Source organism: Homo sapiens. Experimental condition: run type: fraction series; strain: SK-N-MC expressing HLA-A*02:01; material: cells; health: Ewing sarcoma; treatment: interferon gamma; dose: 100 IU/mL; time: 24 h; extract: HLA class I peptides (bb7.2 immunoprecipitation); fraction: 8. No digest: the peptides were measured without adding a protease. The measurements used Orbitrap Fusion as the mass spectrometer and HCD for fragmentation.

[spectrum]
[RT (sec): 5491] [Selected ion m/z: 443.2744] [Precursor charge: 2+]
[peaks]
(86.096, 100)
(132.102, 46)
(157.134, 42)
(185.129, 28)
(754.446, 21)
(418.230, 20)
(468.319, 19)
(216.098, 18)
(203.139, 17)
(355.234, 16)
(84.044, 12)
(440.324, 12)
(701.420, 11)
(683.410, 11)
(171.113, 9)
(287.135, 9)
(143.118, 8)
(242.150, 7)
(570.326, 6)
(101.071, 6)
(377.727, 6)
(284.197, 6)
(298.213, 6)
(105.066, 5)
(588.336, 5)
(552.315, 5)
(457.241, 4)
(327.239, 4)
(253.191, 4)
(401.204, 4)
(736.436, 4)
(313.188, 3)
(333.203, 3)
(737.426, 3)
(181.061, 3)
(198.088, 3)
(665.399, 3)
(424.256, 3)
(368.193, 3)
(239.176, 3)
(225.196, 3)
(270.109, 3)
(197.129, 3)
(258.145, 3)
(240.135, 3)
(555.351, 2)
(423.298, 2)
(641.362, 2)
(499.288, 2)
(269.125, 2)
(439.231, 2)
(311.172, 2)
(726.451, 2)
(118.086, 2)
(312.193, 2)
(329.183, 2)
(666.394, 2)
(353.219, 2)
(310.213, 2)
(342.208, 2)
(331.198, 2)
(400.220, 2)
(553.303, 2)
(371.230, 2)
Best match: ALLGLSQAL
Probability correct: 99%
Runners-up: none in contention
Modifications: none | Elemental formula: C40H72N10O12 | Monoisotopic mass: 884.5331 Da | Share of listed intensity explained: 86% | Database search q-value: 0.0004 | Observed mass: 884.534 Da | Stretches of unproven order: A1-L2
Peak identities: 84.04: imm Q-NH3, 86.10: imm L/I, 101.07: imm Q, 132.10: y1, 143.12: int. LG-CO, 157.13: a2, 171.11: int. LG, 185.13: b2, 198.09: int. SQ-H2O, 203.14: y2, 216.10: int. SQ, 240.14: int. GLS-H2O, 258.15: int. GLS, 269.13: int. SQA-H2O, 284.20: int. LLG, 287.14: int. SQA, 298.21: b3, 311.17: int. LSQ-H2O, 313.19: y3-H2O, 327.24: a4, 329.18: int. LSQ, 331.20: y3, 355.23: b4, 371.23: int. LGLS, 400.22: y4-H2O, 401.20: y4-NH3, 418.23: y4, 440.32: a5, 468.32: b5, 555.35: b6, 570.33: y6-H2O, 588.34: y6, 665.40: b7-H2O, 683.41: b7, 701.42: y7, 726.45: a8, 736.44: b8-H2O, 737.43: b8-NH3, 754.45: b8